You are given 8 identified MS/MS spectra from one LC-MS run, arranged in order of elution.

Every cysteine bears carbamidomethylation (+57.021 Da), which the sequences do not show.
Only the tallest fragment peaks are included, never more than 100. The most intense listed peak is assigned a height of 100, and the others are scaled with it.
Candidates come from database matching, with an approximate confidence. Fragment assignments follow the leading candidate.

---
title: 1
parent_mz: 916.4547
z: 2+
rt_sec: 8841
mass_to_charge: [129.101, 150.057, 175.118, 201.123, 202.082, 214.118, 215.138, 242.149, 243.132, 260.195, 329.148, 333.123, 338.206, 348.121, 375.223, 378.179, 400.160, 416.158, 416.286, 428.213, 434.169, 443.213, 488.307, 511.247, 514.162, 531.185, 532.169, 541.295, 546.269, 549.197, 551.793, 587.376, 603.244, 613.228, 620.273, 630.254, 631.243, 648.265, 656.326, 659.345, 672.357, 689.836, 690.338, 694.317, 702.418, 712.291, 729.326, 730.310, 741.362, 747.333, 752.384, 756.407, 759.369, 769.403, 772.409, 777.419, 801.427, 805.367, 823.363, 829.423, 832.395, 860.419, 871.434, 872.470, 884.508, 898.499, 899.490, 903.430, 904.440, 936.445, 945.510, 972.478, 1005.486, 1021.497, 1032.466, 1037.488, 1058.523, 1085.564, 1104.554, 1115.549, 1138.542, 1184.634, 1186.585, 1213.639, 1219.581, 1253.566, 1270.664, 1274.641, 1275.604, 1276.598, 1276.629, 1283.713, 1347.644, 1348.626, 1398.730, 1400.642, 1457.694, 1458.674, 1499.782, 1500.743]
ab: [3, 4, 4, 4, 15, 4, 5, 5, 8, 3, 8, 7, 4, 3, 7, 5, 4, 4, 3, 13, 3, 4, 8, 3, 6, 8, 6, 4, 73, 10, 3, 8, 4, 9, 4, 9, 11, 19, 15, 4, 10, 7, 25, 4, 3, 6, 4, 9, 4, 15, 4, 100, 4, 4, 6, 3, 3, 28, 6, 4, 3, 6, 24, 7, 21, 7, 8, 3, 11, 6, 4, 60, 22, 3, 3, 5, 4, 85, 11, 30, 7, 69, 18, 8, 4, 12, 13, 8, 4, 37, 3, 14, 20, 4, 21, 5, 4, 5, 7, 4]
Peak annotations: 378.18 = y3 +CAK, 546.27 = y5 +PA, 756.41 = y7 +PL, 871.43 = y8 +D, 972.48 = y9 +T, 1085.56 = y10 +I, 1184.63 = y11 +V, 1283.71 = y12 +V, 1398.73 = y13 +D, 1499.78 = y14 +T, 202.08 = b2 +SN, 333.12 = b3 +M, 434.17 = b4 +T, 549.20 = b5 +D, 648.27 = b6 +V, 747.33 = b7 +V, 860.42 = b8 +I, 129.10 = y1-18, 201.12 = y2-17, 416.16 = b4-18, 531.19 = b5-18, 532.17 = b5-17, 630.25 = b6-18, 631.24 = b6-17, 729.33 = b7-18, 730.31 = b7-17, 620.27 = a6, 215.14 = IT internal, 348.12 = MTD internal
Suggested sequence: SNMTDVVITDPLPACAK (confident, 99%)
PTMs: only the fixed ones
Calculated monoisotopic mass: 1830.8856 Da
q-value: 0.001

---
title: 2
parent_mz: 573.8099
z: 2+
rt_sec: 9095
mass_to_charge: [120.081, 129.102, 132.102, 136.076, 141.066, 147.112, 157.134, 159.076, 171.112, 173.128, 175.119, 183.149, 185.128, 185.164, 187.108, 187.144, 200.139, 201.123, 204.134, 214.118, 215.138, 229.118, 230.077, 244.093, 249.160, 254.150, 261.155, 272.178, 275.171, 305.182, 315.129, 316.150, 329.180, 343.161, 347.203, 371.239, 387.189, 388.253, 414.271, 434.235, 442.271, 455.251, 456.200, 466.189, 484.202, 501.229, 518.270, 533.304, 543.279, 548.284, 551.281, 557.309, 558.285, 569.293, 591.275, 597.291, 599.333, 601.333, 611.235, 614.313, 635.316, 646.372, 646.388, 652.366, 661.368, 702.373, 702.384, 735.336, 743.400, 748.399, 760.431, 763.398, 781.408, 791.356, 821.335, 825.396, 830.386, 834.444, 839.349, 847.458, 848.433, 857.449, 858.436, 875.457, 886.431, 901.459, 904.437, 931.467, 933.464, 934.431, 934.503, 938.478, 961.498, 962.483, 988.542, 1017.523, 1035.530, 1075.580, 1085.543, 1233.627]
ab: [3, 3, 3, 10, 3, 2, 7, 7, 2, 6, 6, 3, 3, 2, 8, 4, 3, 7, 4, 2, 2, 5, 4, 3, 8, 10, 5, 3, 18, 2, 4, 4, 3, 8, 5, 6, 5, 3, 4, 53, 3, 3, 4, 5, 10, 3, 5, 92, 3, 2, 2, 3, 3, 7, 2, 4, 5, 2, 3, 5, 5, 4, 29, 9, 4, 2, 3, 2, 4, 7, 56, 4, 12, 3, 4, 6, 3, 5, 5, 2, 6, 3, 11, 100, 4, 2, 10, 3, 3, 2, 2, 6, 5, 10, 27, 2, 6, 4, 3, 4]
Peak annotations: 175.12 = y1 +R, 347.20 = y3 +AT, 434.24 = y4 +S, 533.30 = y5 +V, 646.39 = y6 +L, 760.43 = y7 +N, 875.46 = y8 +D, 988.54 = y9 +L, 1075.58 = y10 +S, 159.08 = b2 +AS, 387.19 = b4 +LD, 501.23 = b5 +N, 614.31 = b6 +L, 743.40 = y7-17, 857.45 = y8-18, 858.44 = y8-17, 141.07 = b2-18, 254.15 = b3-18, 484.20 = b5-17, 597.29 = b6-17, 173.13 = SL-28 internal, 187.11 = VS internal, 201.12 = SL internal, 229.12 = LD internal, 230.08 = DN internal, 316.15 = SLD internal, 343.16 = LDN internal
Suggested sequence: ASLDNLVSATR (confident, 99%)
PTMs: none
Calculated monoisotopic mass: 1145.6041 Da
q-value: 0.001

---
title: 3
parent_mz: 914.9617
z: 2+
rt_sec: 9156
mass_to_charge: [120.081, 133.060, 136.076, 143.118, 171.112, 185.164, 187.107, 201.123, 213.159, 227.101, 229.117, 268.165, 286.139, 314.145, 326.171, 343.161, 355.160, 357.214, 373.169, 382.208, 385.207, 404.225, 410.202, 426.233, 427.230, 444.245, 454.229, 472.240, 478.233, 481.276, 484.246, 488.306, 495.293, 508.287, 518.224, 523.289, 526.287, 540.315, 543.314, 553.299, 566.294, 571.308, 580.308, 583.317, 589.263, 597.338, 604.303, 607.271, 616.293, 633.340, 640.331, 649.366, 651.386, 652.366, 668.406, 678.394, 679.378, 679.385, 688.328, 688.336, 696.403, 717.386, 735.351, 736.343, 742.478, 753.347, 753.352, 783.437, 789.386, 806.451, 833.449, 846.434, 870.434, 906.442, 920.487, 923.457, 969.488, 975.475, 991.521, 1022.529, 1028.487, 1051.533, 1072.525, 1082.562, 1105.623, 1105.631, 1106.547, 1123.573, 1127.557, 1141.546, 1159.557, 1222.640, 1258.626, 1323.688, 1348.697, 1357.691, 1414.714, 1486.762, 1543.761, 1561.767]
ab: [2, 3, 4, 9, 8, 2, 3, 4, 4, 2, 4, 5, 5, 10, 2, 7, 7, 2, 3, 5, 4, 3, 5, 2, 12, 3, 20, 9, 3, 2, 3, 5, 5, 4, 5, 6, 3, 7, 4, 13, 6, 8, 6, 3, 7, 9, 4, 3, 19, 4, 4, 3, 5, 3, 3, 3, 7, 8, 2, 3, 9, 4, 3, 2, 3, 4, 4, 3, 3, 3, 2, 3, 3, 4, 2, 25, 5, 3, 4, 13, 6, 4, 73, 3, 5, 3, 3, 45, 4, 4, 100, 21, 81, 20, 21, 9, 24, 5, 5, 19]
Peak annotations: 404.23 = y4, 604.30 = y6 +AE, 717.39 = y7 +L, 846.43 = y8 +E, 975.48 = y9 +E, 1072.53 = y10 +P, 1159.56 = y11 +S, 1258.63 = y12 +V, 1357.69 = y13 +V, 1414.71 = y14 +G, 1543.76 = y15 +E, 187.11 = b2 +VS, 472.24 = b5 +VEG, 571.31 = b6 +V, 1141.55 = y11-18, 268.17 = b3-18, 454.23 = b5-18, 553.30 = b6-18, 652.37 = b7-18, 444.25 = a5, 543.31 = a6, 201.12 = VE-28 internal, 227.10 = PE internal, 229.12 = VE internal, 286.14 = VEG internal, 373.17 = SVEG internal, 385.21 = VEGV internal
Suggested sequence: VSVEGVVSPEELAESAAR (probable, 90%)
PTMs: none
Calculated monoisotopic mass: 1827.9214 Da
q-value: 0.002

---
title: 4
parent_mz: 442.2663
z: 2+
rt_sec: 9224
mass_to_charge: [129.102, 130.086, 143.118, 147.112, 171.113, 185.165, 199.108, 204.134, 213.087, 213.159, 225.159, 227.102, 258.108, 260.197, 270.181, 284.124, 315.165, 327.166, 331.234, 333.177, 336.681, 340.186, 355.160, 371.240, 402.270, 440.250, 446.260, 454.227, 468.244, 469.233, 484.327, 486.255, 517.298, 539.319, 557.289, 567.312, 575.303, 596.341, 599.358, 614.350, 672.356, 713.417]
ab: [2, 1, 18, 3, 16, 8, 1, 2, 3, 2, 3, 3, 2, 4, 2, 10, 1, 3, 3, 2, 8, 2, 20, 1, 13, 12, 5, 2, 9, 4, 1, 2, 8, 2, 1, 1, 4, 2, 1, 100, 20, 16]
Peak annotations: 147.11 = y1 +K, 260.20 = y2 +L, 331.23 = y3 +A, 402.27 = y4 +A, 517.30 = y5 +D, 614.35 = y6 +P, 713.42 = y7 +V, 171.11 = b2 +GL, 270.18 = b3 +V, 129.10 = y1-18, 130.09 = y1-17, 596.34 = y6-18, 143.12 = a2, 185.17 = LV-28 internal, 213.09 = PD internal, 213.16 = LV internal, 258.11 = DAA internal, 284.12 = PDA internal, 355.16 = PDAA internal, 468.24 = PDAAL internal
Suggested sequence: GLVPDAALK (confident, 99%)
PTMs: none
Calculated monoisotopic mass: 882.5175 Da
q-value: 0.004

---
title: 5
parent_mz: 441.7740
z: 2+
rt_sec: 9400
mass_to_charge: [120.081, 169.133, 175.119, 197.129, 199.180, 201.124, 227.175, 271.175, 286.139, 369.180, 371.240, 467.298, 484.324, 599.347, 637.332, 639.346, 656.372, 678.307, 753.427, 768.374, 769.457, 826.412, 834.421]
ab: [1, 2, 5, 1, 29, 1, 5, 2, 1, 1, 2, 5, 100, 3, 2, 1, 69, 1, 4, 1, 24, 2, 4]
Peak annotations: 175.12 = y1 +R, 484.32 = y4 +PVL, 599.35 = y5 +D, 656.37 = y6 +G, 769.46 = y7 +I, 227.18 = b2 +II, 271.18 = y2-17, 467.30 = y4-17, 639.35 = y6-17, 199.18 = a2, 169.13 = PV-28 internal, 197.13 = PV internal, 286.14 = IGD internal
Suggested sequence: IIGDPVLR (confident, 99%)
PTMs: none
Calculated monoisotopic mass: 881.5335 Da
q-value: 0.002

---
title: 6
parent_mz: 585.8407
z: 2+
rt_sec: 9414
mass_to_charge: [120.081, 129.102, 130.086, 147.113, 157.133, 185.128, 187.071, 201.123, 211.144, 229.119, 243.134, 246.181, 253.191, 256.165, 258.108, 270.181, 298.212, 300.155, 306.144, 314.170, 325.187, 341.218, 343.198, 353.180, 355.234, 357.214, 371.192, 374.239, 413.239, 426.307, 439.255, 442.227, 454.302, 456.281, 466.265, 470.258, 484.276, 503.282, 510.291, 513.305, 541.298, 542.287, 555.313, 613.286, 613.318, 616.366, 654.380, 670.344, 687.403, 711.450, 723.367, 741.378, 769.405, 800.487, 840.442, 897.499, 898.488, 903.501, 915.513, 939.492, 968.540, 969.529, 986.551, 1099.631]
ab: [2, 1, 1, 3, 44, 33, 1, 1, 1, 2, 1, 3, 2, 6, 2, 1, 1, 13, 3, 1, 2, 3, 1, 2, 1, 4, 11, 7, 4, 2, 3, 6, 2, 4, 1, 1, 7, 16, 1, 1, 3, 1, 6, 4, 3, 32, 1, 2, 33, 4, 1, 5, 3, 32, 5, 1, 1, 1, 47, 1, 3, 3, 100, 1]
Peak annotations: 147.11 = y1 +K, 246.18 = y2 +V, 374.24 = y3 +Q, 503.28 = y4 +E, 616.37 = y5 +L, 687.40 = y6 +A, 800.49 = y7 +L, 915.51 = y8 +D, 986.55 = y9 +A, 1099.63 = y10 +L, 185.13 = b2 +AL, 256.17 = b3 +A, 371.19 = b4 +D, 484.28 = b5 +L, 555.31 = b6 +A, 129.10 = y1-18, 130.09 = y1-17, 357.21 = y3-17, 897.50 = y8-18, 898.49 = y8-17, 968.54 = y9-18, 969.53 = y9-17, 353.18 = b4-18, 466.27 = b5-18, 157.13 = a2, 343.20 = a4, 456.28 = a5, 187.07 = AD internal, 201.12 = DL-28 internal, 229.12 = DL internal, 243.13 = LE internal, 258.11 = EQ internal, 298.21 = LAL internal, 300.16 = LAD internal, 314.17 = ALE internal, 413.24 = LADL internal, 442.23 = ALEQ internal, 470.26 = LEQV internal
Suggested sequence: ALADLALEQVK (confident, 99%)
PTMs: none
Calculated monoisotopic mass: 1169.6656 Da
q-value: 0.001
Species: Schaalia odontolytica

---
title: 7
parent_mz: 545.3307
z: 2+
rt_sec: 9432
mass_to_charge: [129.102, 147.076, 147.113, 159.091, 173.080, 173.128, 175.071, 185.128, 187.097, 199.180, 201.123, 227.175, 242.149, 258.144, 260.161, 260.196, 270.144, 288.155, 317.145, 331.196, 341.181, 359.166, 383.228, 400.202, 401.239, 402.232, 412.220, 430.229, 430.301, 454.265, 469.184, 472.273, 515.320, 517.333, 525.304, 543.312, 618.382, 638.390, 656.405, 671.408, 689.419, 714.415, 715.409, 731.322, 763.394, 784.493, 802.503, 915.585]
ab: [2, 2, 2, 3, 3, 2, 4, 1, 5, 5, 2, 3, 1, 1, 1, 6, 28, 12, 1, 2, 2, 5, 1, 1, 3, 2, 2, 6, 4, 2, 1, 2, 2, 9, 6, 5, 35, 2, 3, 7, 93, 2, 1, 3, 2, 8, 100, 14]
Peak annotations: 147.11 = y1 +K, 260.20 = y2 +I, 430.30 = y4 +GI, 517.33 = y5 +S, 618.38 = y6 +T, 689.42 = y7 +A, 802.50 = y8 +L, 915.59 = y9 +I, 175.07 = b2 +SS, 288.16 = b3 +I, 401.24 = b4 +L, 472.27 = b5 +A, 129.10 = y1-18, 671.41 = y7-18, 784.49 = y8-18, 270.14 = b3-18, 383.23 = b4-18, 454.27 = b5-18, 147.08 = a2, 260.16 = a3, 173.13 = SI-28 internal, 185.13 = LA internal, 199.18 = IL-28 internal, 201.12 = SI internal, 227.18 = IL internal, 258.14 = SGI internal, 317.15 = ATSG internal
Suggested sequence: SSILATSGIIK (confident, 99%)
PTMs: none
Calculated monoisotopic mass: 1088.6441 Da
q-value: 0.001

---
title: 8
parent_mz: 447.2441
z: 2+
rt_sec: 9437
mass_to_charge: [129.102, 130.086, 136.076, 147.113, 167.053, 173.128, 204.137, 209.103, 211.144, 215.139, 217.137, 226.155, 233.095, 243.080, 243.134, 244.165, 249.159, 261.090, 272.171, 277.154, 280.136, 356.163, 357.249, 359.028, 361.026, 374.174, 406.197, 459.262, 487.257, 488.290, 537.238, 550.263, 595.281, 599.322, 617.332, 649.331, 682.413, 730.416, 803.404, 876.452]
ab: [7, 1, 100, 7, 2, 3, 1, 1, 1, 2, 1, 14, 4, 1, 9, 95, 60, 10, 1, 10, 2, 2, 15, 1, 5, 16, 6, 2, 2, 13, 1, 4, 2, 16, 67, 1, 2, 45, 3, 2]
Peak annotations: 147.11 = y1 +K, 244.17 = y2 +P, 357.25 = y3 +L, 488.29 = y4 +M, 617.33 = y5 +E, 730.42 = y6 +L, 277.15 = b2 +YL, 406.20 = b3 +E, 537.24 = b4 +M, 129.10 = y1-18, 130.09 = y1-17, 226.16 = y2-18, 599.32 = y5-18, 249.16 = a2, 211.14 = LP internal, 215.14 = LE-28 internal, 233.10 = EM-28 internal, 243.08 = EM-18 internal, 243.13 = LE internal, 261.09 = EM internal, 356.16 = LEM-18 internal, 374.17 = LEM internal, 487.26 = LEML internal, 136.08 = imm. Y
Suggested sequence: YLEMLPK (confident, 99%)
PTMs: none
Calculated monoisotopic mass: 892.4728 Da
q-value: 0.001

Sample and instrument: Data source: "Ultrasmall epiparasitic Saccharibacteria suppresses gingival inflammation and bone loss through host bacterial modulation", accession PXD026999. Material from Schaalia odontolytica was analysed. Conditions of this sample: material: cell wall; medium: brain heart infusion (BHI) broth; time: 24 h growth; extract: mutanolysin-released cell wall proteins. The protease used was trypsin. Instrument of acquisition: Orbitrap Fusion.